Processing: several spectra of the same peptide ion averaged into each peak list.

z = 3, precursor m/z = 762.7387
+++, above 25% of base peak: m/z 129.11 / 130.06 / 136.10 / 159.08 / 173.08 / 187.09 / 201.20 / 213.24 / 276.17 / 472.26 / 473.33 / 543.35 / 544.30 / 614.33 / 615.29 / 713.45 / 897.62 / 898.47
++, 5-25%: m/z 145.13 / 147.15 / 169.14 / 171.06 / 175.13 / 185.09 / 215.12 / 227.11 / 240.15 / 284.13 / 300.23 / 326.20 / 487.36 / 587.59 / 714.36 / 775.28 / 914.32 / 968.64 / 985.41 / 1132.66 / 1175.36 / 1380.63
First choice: TAEELLADAAFWAALVAAPVEK
Confidence: 99%
Modifications: none; Elemental formula: C106H164N24O32; Monoisotopic mass: 2285.1943 Da; Backbone bonds with an ion: 11 of 21
Assignments:
147.15  y1
276.17  y2
472.26  y4
543.35  y5
614.33  y6
713.45  y7
897.62  y9
968.64  y10
173.08  b2
985.41  b10
1132.66  b11
129.11  y1-18
284.13  b3-18
145.13  a2
159.08  imm W
473.33  y4 M+1
615.29  y6 M+1
714.36  y7 M+1

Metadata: Biological source: Zea mays. The fragments were produced by HCD. Expect fragment mass errors of up to 0.5 m/z.